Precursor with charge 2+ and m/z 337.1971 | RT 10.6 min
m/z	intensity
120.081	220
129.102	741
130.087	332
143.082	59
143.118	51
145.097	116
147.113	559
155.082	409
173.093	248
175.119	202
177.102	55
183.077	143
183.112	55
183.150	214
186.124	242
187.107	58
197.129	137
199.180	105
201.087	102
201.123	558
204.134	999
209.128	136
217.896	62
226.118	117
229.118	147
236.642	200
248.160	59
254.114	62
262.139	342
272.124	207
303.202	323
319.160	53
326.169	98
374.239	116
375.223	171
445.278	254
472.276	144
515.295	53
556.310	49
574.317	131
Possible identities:
1) VEAAVGK (very strong)
Mods: none; Elemental formula: C29H52N8O10; Intensity explained: 64%; Backbone bonds with an ion: 6 of 6; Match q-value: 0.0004; Protein: Glutathione S-transferase theta-1 (Gstt1, Q64471); Position in protein: 198-204; Taxon: Mus musculus; Measured neutral mass: 672.380 Da; Order not shown by the fragments: none
Fragment matches: y1-H2O at 129.102 | y1-NH3 at 130.087 | int AA at 143.082 | y1 at 147.113 | int EA-CO at 173.093 | int EA-H2O at 183.077 | y2-H2O at 186.124 | y2-NH3 at 187.107 | int EA at 201.087 | a2 at 201.123 | y2 at 204.134 | b2 at 229.118 | int EAA-H2O at 254.114 | int EAA at 272.124 | y3 at 303.202 | y4 at 374.239 | y5 at 445.278 | y6-H2O at 556.310 | y6 at 574.317

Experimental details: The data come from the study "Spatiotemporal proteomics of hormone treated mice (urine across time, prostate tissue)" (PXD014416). The sample was sourced from Mus musculus. Experimental condition: material: prostate; treatment: untreated; time: 8 weeks. The sample was digested using trypsin. Fragmentation: HCD; instrument: Q Exactive.